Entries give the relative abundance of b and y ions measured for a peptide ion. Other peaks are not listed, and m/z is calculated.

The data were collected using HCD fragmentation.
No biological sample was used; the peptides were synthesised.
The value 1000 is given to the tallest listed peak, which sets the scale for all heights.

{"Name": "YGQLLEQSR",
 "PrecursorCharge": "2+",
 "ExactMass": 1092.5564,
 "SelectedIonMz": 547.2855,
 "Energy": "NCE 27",
 "x": [175.12,221.09,262.15,316.67,349.15,390.21,437.24,462.23,465.75,519.25,575.32,632.34,704.36,745.42,832.42,873.48,930.50],
 "ab": [36,157,110,36,615,214,119,189,20,711,69,1000,24,794,7,115,357],
 "ion": ["y1","b2","y2","y5++","b3","y3","y7++","b4","y8++","y4","b5","y5","b6","y6","b7","y7","y8"]}

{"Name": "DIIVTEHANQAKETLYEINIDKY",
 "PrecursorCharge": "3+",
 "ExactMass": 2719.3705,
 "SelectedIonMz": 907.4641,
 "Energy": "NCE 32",
 "x": [182.08,229.12,310.18,342.20,425.20,441.27,538.29,652.33,725.37,765.41,775.89,808.42,832.44,864.45,879.46,894.46,921.47,978.49,1025.52,1057.52,1121.56,1140.56,1148.59,1190.09,1192.60,1246.64,1271.65],
 "ab": [153,1000,447,766,267,139,172,246,120,300,84,110,99,87,116,224,168,146,160,269,121,294,70,217,211,104,91],
 "ion": ["y1","b2","y2","b3","y3","b4","y4","y5","b13++","y6","b14++","b7","b15++","y14++","b8","y7","y15++","b17++","y17++","y8","b10","y19++","b20++","y20++","b11","y21++","y10"]}

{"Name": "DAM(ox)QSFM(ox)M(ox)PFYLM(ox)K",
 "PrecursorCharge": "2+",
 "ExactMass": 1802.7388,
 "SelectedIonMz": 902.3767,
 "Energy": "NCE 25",
 "x": [147.11,187.07,294.15,334.11,407.23,462.17,549.20,570.30,628.28,671.80,696.27,717.36,735.83,809.34,814.42,843.30,844.86,961.45,990.34,1087.39,1108.49,1234.46,1255.56,1342.59,1397.52,1470.65,1510.61],
 "ab": [203,50,648,439,871,270,347,564,22,24,94,55,141,488,1000,190,35,305,299,20,331,97,239,282,82,65,30],
 "ion": ["y1","b2","y2","b3","y3","b4","b5","y4","y9++","y10++","b6","y5","y11++","y12++","y6","b7","y13++","y7","b8","b9","y8","b10","y9","y10","b11","y11","b12"]}

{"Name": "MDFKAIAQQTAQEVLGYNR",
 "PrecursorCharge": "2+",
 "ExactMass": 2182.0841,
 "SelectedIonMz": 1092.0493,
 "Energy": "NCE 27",
 "x": [175.12,247.07,289.16,394.14,452.23,509.25,522.24,593.28,622.33,706.36,721.40,777.40,850.44,895.48,905.45,969.02,978.50,1033.51,1049.54,1134.56,1150.59,1278.64,1333.66,1406.70,1462.70,1477.74,1561.77,1590.82,1661.86,1674.85],
 "ab": [115,108,133,168,65,390,205,564,235,503,147,209,116,188,174,679,170,54,260,88,400,445,66,509,55,1000,74,426,463,87],
 "ion": ["y1","b2","y2","b3","y3","y4","b4","b5","y5","b6","y6","b7","y7","y16++","b8","y17++","y8","b9","y9","b10","y10","y11","b12","y12","b13","y13","b14","y14","y15","b15"]}

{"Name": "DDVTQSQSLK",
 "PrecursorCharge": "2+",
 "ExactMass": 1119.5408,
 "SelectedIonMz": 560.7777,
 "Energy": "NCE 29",
 "x": [147.11,231.06,260.20,330.13,345.69,347.23,396.22,431.18,445.75,475.29,559.24,562.32,690.38,791.43,890.49],
 "ab": [132,357,40,247,14,96,78,123,76,42,32,352,382,1000,118],
 "ion": ["y1","b2","y2","b3","y6++","y3","y7++","b4","y8++","y4","b5","y5","y6","y7","y8"]}

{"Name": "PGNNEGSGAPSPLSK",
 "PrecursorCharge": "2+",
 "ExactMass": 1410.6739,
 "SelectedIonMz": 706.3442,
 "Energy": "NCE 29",
 "x": [147.11,155.08,234.14,269.12,347.23,383.17,444.28,512.21,531.31,628.37,656.26,699.40,713.28,756.43,784.32,843.46,900.48,968.41,1029.52,1143.56,1178.54,1257.61,1265.58,1314.63],
 "ab": [161,97,550,268,30,183,749,387,121,998,85,146,19,367,285,256,1000,275,297,221,166,38,64,117],
 "ion": ["y1","b2","y2","b3","y3","b4","y4","b5","y5","y6","b7","y7","b8","y8","b9","y9","y10","b11","y11","y12","b13","y13","b14","y14"]}

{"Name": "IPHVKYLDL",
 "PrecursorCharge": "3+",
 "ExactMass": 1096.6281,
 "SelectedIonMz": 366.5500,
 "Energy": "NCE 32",
 "x": [132.10,211.14,247.13,288.19,348.20,369.72,444.25,447.27,483.77,492.78,523.28,651.37,738.43,750.44,887.50],
 "ab": [1000,134,631,45,173,179,654,91,67,158,75,288,278,261,140],
 "ion": ["y1","b2","y2","b5++","b3","b6++","y7++","b4","b8++","y8++","y4","y5","b6","y6","y7"]}